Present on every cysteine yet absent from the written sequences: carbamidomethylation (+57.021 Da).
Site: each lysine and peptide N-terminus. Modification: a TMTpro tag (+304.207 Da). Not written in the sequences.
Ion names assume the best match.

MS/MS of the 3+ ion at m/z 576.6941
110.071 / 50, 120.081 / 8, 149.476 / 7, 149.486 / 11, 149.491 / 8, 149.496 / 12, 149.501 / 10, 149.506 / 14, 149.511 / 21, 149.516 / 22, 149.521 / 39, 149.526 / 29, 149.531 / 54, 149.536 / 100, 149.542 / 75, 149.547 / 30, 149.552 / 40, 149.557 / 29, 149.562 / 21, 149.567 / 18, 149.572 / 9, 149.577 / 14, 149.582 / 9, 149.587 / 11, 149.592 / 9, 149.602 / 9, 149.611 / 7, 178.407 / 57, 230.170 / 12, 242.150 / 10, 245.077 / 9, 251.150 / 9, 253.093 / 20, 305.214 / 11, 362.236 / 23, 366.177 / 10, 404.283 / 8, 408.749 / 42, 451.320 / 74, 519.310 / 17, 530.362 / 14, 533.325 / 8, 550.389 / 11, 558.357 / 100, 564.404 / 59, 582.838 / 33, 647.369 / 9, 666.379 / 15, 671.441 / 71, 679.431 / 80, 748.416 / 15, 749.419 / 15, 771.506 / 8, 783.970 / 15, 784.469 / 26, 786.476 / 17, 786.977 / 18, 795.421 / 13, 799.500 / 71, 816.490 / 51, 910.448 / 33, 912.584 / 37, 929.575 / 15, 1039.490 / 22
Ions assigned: {"H immonium": 110.071, "int(LQ)": 242.150, "int(LH)": 251.150, "int(HD)": 253.093, "cleaved tag": 305.214, "b1": 362.236, "int(LHD)": 366.177, "y4++": 408.749, "y1": 451.320, "a3": 530.362, "b3": 558.357, "y2": 564.404, "b8++": 582.838, "b4": 671.441, "y3": 679.431, "a5": 771.506, "b5": 799.500, "y4": 816.490, "b6": 912.584, "y5": 929.575}
First choice: GPVLQLHDLK, firm
Theoretical neutral mass: 1727.0591 Da
Error: +0.8 ppm
Matched intensity: 46%
Bonds covered: 8 of 9
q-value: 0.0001
From protein: Cell surface glycoprotein MUC18 (MCAM, P43121)
Organism: Homo sapiens

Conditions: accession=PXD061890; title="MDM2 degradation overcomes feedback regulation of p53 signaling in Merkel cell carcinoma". The sample originates from Homo sapiens. The protease here was trypsin. Mass spectrometer Orbitrap Fusion Lumos, fragmentation HCD.